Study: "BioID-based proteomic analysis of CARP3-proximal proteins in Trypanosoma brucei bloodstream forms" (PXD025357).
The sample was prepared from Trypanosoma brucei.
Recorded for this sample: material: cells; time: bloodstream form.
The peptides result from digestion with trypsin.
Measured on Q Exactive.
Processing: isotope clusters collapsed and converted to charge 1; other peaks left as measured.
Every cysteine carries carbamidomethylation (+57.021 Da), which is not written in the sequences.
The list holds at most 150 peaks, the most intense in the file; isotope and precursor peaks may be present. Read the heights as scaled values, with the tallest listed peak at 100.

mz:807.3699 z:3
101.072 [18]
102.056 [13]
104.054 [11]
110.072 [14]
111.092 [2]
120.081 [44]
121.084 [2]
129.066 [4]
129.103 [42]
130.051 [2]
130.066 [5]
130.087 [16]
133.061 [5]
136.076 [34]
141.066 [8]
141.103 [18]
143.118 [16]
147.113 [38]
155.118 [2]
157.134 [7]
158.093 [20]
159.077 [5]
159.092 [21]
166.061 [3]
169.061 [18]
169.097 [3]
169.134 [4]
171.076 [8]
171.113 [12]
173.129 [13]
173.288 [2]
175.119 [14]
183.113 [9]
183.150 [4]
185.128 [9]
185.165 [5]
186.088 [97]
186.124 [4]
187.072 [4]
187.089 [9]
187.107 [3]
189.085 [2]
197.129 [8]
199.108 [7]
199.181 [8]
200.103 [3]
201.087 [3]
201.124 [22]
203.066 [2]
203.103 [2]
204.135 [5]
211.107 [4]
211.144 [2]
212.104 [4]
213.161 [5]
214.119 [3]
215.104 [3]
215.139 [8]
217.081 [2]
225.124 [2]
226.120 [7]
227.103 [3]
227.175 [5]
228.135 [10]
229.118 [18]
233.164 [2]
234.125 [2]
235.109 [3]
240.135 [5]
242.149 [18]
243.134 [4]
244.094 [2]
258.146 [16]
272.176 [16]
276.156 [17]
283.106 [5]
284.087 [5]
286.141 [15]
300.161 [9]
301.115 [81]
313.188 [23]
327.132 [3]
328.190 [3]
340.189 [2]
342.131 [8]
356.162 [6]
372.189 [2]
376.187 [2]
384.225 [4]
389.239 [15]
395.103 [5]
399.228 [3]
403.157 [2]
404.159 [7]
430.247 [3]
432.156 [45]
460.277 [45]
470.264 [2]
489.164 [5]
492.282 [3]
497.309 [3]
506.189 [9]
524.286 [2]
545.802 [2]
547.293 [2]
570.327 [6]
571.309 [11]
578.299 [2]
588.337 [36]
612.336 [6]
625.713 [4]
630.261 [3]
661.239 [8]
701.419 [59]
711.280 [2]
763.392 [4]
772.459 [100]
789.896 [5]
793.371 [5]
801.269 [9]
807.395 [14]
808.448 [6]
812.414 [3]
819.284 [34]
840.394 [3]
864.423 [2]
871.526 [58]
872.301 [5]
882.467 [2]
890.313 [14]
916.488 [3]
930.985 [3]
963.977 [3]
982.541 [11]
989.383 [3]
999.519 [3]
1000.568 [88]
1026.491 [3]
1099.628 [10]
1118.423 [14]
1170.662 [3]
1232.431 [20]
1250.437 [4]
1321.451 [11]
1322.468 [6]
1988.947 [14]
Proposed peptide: NADMPEDM[Oxidation]QSDAVEVALQALEK
Reliability: secure, 99%
Formula: C99H162N26O40S2 | Precursor error: -0.2 ppm | Matched intensity: 66% | Bond coverage: 14 of 21
Assignments: 147.113: y1 | 276.156: y2 | 389.239: y3 | 460.277: y4 | 588.337: y5 | 701.419: y6 | 772.459: y7 | 871.526: y8 | 1000.568: y9 | 1099.628: y10 | 1988.947: y18 | 186.088: b2 | 301.115: b3 | 432.156: b4 | 1250.437: b11 | 129.103: y1-H2O | 130.087: y1-NH3 | 258.146: y2-H2O | 130.066: y2-NH3 2+ | 570.327: y5-H2O | 571.309: y5-NH3 | 169.061: b2-NH3 | 283.106: b3-H2O | 284.087: b3-NH3 | 1232.431: b11-H2O | 158.093: a2 | 404.159: a4 | 143.118: AV-CO internal | 157.134: AL-CO internal | 159.077: AD-CO internal | 171.113: AV internal | 185.128: AL internal | 187.072: AD internal | 199.108: PE-CO internal | 200.103: QA internal | 201.124: VE-CO internal | 203.066: SD internal | 211.107: VE-H2O internal | 215.139: LE-CO internal | 225.124: LE-H2O internal | 227.103: PE internal | 229.118: VE internal | 242.149: LQ internal | 243.134: LE internal | 286.141: DAV internal | 313.188: ALQ internal | 328.190: VEV internal | 342.131: PED internal | 384.225: ALQA internal | 489.164: PEDM[Oxidation] internal | 101.072: imm(Q) | 102.056: imm(E) | 104.054: imm(M)